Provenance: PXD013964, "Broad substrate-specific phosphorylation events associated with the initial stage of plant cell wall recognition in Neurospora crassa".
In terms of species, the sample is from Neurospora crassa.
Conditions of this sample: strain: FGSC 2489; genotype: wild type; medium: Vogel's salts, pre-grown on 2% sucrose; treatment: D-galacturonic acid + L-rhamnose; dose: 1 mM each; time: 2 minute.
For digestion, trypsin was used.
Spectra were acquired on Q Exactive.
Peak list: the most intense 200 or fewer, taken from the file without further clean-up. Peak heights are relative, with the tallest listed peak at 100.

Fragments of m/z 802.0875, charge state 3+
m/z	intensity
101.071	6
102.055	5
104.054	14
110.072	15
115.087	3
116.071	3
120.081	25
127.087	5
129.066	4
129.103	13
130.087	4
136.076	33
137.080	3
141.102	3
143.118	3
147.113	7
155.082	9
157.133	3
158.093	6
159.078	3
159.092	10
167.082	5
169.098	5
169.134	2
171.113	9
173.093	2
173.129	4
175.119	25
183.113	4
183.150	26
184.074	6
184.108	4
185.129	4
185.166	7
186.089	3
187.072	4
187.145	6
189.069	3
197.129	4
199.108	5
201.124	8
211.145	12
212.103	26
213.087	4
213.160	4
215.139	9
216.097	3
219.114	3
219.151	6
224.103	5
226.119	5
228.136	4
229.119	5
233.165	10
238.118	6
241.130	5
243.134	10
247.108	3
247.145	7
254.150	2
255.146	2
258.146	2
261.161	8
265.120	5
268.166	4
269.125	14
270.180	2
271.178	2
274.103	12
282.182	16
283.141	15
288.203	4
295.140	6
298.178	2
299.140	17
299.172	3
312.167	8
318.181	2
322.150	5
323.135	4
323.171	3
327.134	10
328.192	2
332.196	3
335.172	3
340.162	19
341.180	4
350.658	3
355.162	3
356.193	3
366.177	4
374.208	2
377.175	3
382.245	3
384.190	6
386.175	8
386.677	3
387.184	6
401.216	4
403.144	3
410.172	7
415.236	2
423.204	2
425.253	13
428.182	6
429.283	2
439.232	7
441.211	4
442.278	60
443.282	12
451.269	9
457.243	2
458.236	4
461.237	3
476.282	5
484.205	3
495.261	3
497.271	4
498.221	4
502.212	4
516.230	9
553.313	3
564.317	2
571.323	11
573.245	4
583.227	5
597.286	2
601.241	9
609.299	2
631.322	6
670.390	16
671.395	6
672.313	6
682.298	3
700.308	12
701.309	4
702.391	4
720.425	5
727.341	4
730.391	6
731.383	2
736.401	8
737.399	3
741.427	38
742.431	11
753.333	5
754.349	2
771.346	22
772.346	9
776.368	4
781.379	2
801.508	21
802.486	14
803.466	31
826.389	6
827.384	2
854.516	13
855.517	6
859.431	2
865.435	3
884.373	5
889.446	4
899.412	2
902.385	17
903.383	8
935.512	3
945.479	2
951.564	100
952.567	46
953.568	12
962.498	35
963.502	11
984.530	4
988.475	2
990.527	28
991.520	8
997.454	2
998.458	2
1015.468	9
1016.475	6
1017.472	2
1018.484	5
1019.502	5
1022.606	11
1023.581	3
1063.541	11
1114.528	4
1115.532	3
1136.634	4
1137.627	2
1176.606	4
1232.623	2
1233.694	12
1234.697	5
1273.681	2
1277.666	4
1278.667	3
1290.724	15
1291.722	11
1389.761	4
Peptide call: PTGGAGC[Carbamidomethyl]VAMLVGPNAPIAVEPGLR
Match probability: 0.99
Mods: carbamidomethylation on C7
Calculated mass: 2403.2403 Da
Error: +0.2 ppm
Matched intensity: 56%
Residues the ladder does not order: P1-T2, G3-A5, P22-G23
Fragment annotation: int. GA-CO at 101.071, imm(E) at 102.055, imm(M) at 104.054, int. GP-CO at 127.087, int. GA at 129.066, int. AP-CO at 141.102, int. GP at 155.082, int. IA-CO at 157.133, y1-NH3 at 158.093, int. TG at 159.078, int. AP at 169.098, a2 at 171.113, y1 at 175.119, int. PI-CO at 183.150, int. PN-CO at 184.108, int. IA at 185.129, int. LV-CO at 185.166, int. NA at 186.089, b2 at 199.108, int. VE-CO at 201.124, int. PI at 211.145, int. PN at 212.103, int. LV at 213.160, int. TGG at 216.097, a3 at 228.136, int. VE at 229.119, b3-H2O at 238.118, int. VGP at 254.150, int. PGL at 268.166, int. GPN at 269.125, int. LVG at 270.180, y2-NH3 at 271.178, int. API at 282.182, int. PNA at 283.141, y2 at 288.203, b4-H2O at 295.140, y3-NH3 at 328.192, int. GPNA at 340.162, a5 at 356.193, b5-H2O at 366.177, b5 at 384.190, int. VAML at 415.236, b6-H2O at 423.204, y4-NH3 at 425.253, b6 at 441.211, y4 at 442.278, y4 isotope at 443.282, y9 2+ at 476.282, y5-H2O at 553.313, int. PNAPIA at 564.317, y5 at 571.323, a7 at 573.245, b7-H2O at 583.227, b7 at 601.241, y6 at 670.390, y6 isotope at 671.395, a8 at 672.313, b8-H2O at 682.298, b8 at 700.308, b8 isotope at 701.309, y7 at 741.427, y7 isotope at 742.431, b9-H2O at 753.333, b9 at 771.346, b9 isotope at 772.346, y8 at 854.516, y8 isotope at 855.517, b10-H2O at 884.373, b10 at 902.385, b10 isotope at 903.383, y9 at 951.564, y9 isotope at 952.567, y9 2nd isotope at 953.568, b11-H2O at 997.454, b11-H2O isotope at 998.458, b11 at 1015.468, b11 isotope at 1016.475, b11 2nd isotope at 1017.472, y10 at 1022.606, b12 at 1114.528, b12 isotope at 1115.532, y11 at 1136.634, y12 at 1233.694, y12 isotope at 1234.697, y13-NH3 at 1273.681, y13 at 1290.724, y13 isotope at 1291.722